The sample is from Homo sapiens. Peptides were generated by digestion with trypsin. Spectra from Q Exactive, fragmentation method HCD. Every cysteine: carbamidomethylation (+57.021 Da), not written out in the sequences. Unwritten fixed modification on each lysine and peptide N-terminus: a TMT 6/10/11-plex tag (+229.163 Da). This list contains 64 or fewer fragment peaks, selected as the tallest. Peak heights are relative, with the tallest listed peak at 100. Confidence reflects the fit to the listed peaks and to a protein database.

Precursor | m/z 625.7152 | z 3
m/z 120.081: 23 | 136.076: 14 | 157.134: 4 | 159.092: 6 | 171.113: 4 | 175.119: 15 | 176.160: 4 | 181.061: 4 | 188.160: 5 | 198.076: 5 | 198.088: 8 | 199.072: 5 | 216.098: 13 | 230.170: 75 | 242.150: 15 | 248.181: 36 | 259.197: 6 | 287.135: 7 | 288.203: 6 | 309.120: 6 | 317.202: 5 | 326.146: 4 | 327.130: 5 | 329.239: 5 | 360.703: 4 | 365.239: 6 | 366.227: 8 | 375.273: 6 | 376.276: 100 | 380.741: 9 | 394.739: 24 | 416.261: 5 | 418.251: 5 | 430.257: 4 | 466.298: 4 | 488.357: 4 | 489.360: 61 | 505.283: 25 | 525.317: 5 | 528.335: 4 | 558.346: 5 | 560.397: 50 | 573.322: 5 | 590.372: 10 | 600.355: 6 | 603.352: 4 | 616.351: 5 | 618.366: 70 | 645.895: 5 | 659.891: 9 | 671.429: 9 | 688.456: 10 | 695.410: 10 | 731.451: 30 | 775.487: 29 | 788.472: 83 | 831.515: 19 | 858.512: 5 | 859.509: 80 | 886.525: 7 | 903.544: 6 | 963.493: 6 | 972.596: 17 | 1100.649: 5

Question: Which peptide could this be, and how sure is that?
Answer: STSLLGALQSQAIK
ID confidence: 99%
Competing matches: -

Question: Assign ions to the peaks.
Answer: 171.113 -> internal LG | 198.088 -> internal QS-H2O | 216.098 -> internal QS | 230.170 -> cleaved tag | 242.150 -> internal LQ | 287.135 -> internal SQA | 317.202 -> b1 | 376.276 -> y1 | 418.251 -> b2 | 489.360 -> y2 | 505.283 -> b3 | 560.397 -> y3 | 590.372 -> a4 | 600.355 -> b4-H2O | 618.366 -> b4 | 671.429 -> y4-NH3 | 688.456 -> y4 | 731.451 -> b5 | 775.487 -> y5 | 788.472 -> b6 | 831.515 -> a7 | 859.509 -> b7 | 886.525 -> y6-NH3 | 903.544 -> y6 | 972.596 -> b8 | 1100.649 -> b9

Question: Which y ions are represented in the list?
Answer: y1, y2, y3, y4, y5 and y6.

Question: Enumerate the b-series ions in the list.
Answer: b1, b2, b3, b4, b5, b6, b7, b8 and b9.

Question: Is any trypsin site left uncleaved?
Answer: No.